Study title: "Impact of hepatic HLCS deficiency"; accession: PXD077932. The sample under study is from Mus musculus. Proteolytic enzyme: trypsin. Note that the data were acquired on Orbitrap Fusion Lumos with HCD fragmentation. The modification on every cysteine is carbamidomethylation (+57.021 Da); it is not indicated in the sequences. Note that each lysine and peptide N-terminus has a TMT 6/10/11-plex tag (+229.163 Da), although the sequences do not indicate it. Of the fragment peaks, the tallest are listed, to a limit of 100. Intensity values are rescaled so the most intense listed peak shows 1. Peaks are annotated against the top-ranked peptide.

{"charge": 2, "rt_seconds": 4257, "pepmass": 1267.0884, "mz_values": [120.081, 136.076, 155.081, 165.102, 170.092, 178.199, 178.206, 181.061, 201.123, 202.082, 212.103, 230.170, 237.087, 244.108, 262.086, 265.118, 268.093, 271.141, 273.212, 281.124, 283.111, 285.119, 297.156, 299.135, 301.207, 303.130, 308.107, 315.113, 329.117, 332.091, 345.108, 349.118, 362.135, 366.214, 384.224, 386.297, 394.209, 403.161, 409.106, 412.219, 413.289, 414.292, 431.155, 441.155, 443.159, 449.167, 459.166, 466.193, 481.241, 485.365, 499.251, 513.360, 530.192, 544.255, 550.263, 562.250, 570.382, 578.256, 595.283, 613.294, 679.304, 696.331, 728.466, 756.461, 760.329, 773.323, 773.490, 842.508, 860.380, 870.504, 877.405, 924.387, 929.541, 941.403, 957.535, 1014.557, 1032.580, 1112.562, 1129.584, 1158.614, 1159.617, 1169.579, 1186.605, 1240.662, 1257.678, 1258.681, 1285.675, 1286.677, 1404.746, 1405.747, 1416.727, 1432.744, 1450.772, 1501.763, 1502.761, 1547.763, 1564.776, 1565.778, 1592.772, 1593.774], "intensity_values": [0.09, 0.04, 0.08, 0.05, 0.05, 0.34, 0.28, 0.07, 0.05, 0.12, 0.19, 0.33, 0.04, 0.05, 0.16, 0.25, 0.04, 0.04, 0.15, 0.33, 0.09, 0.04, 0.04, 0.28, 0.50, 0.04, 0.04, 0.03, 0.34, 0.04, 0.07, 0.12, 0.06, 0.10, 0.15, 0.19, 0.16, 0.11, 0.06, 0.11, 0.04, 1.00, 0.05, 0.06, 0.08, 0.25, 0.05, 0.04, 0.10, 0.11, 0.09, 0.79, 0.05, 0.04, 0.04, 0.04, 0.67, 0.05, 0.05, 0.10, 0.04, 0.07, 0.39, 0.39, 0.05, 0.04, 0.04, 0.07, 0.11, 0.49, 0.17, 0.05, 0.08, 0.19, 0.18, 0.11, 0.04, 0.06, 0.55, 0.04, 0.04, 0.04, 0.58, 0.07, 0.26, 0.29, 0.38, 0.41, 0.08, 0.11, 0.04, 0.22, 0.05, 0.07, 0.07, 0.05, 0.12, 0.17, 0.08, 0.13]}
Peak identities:
329.117	y2
443.159	y3
530.192	y4
941.403	y9
301.207	b1
414.292	b2
513.360	b3
570.382	b4
756.461	b5
870.504	b6
957.535	b7
1014.557	b8
1129.584	b9
1186.605	b10
1285.675	b11
1432.744	b12
1592.772	b13
265.118	y2-CH4SO
466.193	y4-CH4SO
877.405	y9-CH4SO
1112.562	b9-NH3
1169.579	b10-NH3
273.212	a1
386.297	a2
485.365	a3
728.466	a5
842.508	a6
929.541	a7
1158.614	a10
1257.678	a11
1404.746	a12
1564.776	a13
155.081	int. PG
201.123	int. SI
202.082	int. NS
212.103	int. PGG
244.108	int. GW
262.086	int. NM(+15.99)
299.135	int. PGGS
308.107	int. FC
315.113	int. CPG
349.118	int. SNM(+15.99)
412.219	int. PGGSI
499.251	int. PGGSIS
120.081	imm F
136.076	imm Y
230.170	whole tag
1159.617	a10 isotope
1258.681	a11 isotope
1286.677	b11 isotope
1405.747	a12 isotope
1565.778	a13 isotope
1593.774	b13 isotope
Proposed peptides:
- ALVGWNSGDGVFCPGGSISNM(+15.99)Y (firm)
PTMs: oxidation on M21 | Formula: C108[13C]4H166N27[15N]O35S2 | Share of listed intensity explained: 75% | Bonds covered: 16 of 21 | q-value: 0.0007 | From protein: Cysteine sulfinic acid decarboxylase (Csad, Q9DBE0) | Neutral mass: 2532.162 Da | Order not shown by the fragments: P14-I18, M21-Y22